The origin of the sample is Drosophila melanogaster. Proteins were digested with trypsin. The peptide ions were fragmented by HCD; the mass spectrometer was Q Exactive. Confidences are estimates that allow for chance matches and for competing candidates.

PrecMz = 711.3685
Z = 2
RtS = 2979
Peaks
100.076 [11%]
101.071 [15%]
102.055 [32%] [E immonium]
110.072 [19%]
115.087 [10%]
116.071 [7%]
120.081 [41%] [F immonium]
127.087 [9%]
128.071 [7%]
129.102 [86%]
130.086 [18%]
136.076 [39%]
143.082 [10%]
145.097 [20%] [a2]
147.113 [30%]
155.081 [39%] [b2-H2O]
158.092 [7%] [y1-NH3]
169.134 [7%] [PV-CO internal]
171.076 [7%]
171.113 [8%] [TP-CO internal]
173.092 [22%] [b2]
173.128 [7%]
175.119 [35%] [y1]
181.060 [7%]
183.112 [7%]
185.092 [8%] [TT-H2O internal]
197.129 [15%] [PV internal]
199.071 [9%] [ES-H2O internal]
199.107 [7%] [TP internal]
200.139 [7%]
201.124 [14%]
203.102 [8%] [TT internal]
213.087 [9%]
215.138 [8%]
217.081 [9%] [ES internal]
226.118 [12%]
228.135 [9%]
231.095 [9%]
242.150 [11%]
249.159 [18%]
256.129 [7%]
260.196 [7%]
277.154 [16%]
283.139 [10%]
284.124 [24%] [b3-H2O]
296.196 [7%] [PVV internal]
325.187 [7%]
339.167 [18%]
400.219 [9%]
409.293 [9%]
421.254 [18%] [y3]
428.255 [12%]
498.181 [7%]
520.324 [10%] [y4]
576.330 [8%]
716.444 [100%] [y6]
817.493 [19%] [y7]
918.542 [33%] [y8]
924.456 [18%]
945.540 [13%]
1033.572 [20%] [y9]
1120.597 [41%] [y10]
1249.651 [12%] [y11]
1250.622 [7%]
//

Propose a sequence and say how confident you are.
ATESDTTPVVFVR [high]

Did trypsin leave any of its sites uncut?
Zero missed sites.